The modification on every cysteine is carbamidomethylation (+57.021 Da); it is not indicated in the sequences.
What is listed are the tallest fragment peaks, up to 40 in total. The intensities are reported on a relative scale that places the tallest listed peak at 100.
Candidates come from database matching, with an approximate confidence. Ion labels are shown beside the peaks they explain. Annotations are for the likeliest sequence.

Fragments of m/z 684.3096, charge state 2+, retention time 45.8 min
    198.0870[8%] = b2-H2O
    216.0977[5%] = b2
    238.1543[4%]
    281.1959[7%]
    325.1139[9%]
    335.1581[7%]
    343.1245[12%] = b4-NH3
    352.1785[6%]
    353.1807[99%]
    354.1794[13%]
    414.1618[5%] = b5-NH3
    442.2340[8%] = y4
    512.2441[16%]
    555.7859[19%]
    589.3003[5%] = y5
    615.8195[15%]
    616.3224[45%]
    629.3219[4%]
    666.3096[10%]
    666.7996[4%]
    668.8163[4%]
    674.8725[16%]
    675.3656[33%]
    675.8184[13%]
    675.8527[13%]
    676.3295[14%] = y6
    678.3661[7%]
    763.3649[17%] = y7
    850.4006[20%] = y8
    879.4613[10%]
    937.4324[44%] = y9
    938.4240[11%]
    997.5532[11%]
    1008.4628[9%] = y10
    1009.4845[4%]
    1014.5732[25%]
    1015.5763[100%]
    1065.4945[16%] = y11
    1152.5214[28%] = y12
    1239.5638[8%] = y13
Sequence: QSSGASSSSFSSSR[Label:13C(6)] (99%)
Modifications: a heavy SILAC label on R14 | Calculated mass: 1366.6056 Da | Precursor error: -0.7 ppm | Order taken from the database: S11-R14

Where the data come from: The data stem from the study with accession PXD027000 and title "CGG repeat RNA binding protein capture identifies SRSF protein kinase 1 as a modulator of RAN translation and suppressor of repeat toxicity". This one is from Homo sapiens. The study captures proteins bound to CGG repeat RNA inside cells to find regulators of repeat-associated non-AUG (RAN) translation in FXTAS. HEK293T cells were SILAC-labelled, with light cells expressing a PP7-tagged AUG-nLuc control RNA, medium cells a CGG100 repeat RNA and heavy cells a GGGGCC70 repeat RNA. Tagged RNAs were pulled down via FLAG-tagged PP7 coat protein under basal conditions or after thapsigargin-induced stress, in two independent experiments. Digested with trypsin. Acquisition details: instrument Orbitrap Fusion, fragmentation HCD.